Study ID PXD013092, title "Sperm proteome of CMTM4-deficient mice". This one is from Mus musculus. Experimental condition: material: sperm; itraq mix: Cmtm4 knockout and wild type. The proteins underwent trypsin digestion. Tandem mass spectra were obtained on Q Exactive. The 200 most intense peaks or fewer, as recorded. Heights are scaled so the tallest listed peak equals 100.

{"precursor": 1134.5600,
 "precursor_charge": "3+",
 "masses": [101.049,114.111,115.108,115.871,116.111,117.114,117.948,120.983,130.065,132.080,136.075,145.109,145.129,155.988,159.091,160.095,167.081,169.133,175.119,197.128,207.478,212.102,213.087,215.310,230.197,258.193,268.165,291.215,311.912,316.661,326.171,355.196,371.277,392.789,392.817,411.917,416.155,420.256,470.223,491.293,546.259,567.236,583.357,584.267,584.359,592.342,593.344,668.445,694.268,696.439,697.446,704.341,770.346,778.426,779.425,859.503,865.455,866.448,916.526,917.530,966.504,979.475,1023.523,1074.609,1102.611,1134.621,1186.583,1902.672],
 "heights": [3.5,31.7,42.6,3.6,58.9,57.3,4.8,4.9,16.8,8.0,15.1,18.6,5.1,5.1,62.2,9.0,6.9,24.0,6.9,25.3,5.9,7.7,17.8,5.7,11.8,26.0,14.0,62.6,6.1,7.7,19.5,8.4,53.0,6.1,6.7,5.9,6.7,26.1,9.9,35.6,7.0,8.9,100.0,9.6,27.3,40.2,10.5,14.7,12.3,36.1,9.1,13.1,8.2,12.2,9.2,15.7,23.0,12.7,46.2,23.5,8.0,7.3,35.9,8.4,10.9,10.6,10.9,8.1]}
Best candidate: [iTRAQ4plex]-LLPDIYGWPVASDNWDQTYGTSWTAEK[iTRAQ4plex] - firm, 99%
Elemental formula: C152[13C]6H225N35[15N]2O47
Theoretical neutral mass: 3400.6496 Da
Mass error: +2.5 ppm
Matched intensity: 85%
Backbone bonds with an ion: 16 of 26
Observed mass: 3400.658 Da
Order not shown by the fragments: P3-D4, P9-T18
Peak identities: 114.111 is reporter ion; 115.108 is reporter ion; 116.111 is reporter ion; 117.114 is reporter ion; 136.075 is Y immonium; 145.109 is cleaved tag; 159.091 is W immonium; 160.095 is W immonium M+1; 169.133 is int PV-CO; 197.128 is int PV; 213.087 is int PD; 230.197 is a1+; 258.193 is b1+; 268.165 is int PVA; 291.215 is y1+; 326.171 is int LPD; 355.196 is int PVAS; 371.277 is b2+; 416.155 is int DNW; 420.256 is y2+; 470.223 is int PVASD; 491.293 is y3+; 546.259 is int PDIYG; 583.357 is b4+; 584.267 is int PVASDN; 584.359 is b4+ M+1; 592.342 is y4+; 593.344 is y4+ M+1; 668.445 is a5+; 696.439 is b5+; 697.446 is b5+ M+1; 778.426 is y5+; 779.425 is y5+ M+1; 859.503 is b6+; 865.455 is y6+; 916.526 is b7+; 917.530 is b7+ M+1; 966.504 is y7+; 1023.523 is y8+; 1074.609 is a8+; 1102.611 is b8+; 1186.583 is y9+